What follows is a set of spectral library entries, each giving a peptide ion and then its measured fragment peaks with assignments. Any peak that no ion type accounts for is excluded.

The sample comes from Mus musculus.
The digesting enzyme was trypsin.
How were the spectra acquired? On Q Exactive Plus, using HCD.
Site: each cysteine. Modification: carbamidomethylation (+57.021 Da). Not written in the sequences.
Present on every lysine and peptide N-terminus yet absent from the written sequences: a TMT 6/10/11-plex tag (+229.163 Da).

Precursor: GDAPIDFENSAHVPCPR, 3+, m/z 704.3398
102.06 7 imm E
110.07 86 imm H
120.08 81 imm F
158.09 6 y1-17
175.12 28 y1
209.10 7 int. AH
209.14 14 int. HV-28
230.17 49 cleaved tag
235.11 10 int. DF-28
237.13 12 int. HV
249.12 6 int. FE-28
255.14 27 y2-17
258.09 12 int. PC
263.10 6 int. DF
272.17 15 y2
277.12 6 int. FE
326.17 14 int. PID
402.22 39 b2
445.26 8 a3
473.25 64 b3
512.23 10 y4-17
529.25 100 y4
570.30 7 b4
628.32 28 y5
655.40 8 a5
683.39 19 b5
765.38 22 y6
798.42 71 b6
836.41 9 y7
923.45 7 y8
945.48 10 b7
1037.49 20 y9
1074.53 8 b8
1166.53 11 y10
Posterior probability: 99%

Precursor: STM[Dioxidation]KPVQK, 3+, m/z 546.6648
230.17 100 cleaved tag
289.21 4 a1
317.20 7 b1
376.27 20 y1
418.25 5 b2
469.77 12 b4^2
504.33 16 y2
529.36 3 y5^2
540.66 3 precursor-18^3
540.99 4 precursor-17^3
567.83 9 b6^2
581.28 6 b3
603.40 4 y3
631.86 7 b7^2
661.40 7 y7^2
700.45 23 y4
Posterior probability: 90%

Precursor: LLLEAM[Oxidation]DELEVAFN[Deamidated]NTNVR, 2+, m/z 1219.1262
120.08 3 imm F
158.09 5 y1-17
175.12 25 y1
216.10 9 int. NT
230.17 71 cleaved tag
243.13 4 int. LE
257.16 3 y2-17
274.19 6 y2
315.26 31 a1
343.25 66 b1
371.20 5 y3-17
388.23 4 y3
428.34 9 a2
456.34 58 b2
472.25 3 y4-17
489.28 7 y4
541.43 5 a3
569.42 29 b3
586.29 7 y5-17
603.32 100 y5
670.47 7 a4
698.46 32 b4
700.34 4 y6-18
701.32 4 y6-17
718.35 19 y6
769.50 15 b5
852.54 5 b6-64
865.41 4 y7
936.45 6 y8
967.56 10 b7-64
1035.52 5 y9
1096.61 6 b8-64
1097.61 6 b8-64 isotope
1164.56 3 y10
1187.13 5 precursor-64^2
1209.69 4 b9-64
1277.64 3 y11
1278.65 4 y11 isotope
1338.74 4 b10-64
1339.74 5 b10-64 isotope
1406.69 5 y12
1407.69 7 y12 isotope
1675.78 3 y15-64
2032.01 3 b16-18
Posterior probability: 99%

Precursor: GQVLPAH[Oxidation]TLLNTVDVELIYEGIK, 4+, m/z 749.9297
102.06 4 imm E
136.08 37 imm Y
187.11 7 int. VD-28
198.09 4 int. NT-18
201.12 3 int. TV
215.10 6 int. VD
215.14 3 int. TL
216.10 6 int. NT
229.12 5 int. VE
230.17 19 cleaved tag
243.13 3 int. EL
265.12 7 int. YE-28
293.11 9 int. YE
316.15 3 int. TVD
322.15 9 int. PAH[Oxidation]
344.14 5 int. DVE
350.13 4 int. YEG
376.27 60 y1
415.25 12 b2
423.20 18 int. PAH[Oxidation]T
430.19 5 int. NTVD
486.32 7 a3
489.36 19 y2
514.32 33 b3
516.29 8 b8-18^2
525.30 14 b8^2
536.28 6 int. PAH[Oxidation]TL
546.38 58 y3
572.84 9 b9-18^2
581.84 6 b9^2
599.41 5 a4
627.40 100 b4
638.38 4 b10^2
649.36 7 int. PAH[Oxidation]TLL
657.41 6 y4-18
675.42 23 y4
736.92 16 b12-18^2
745.93 8 b12^2
786.46 3 b13-18^2
786.96 3 b13-17^2
795.49 3 b6
838.48 24 y5
843.97 3 b14-18^2
844.47 4 b14-17^2
948.54 3 b7
951.57 5 y6
1162.67 7 b9
1275.76 9 b10
Posterior probability: 85%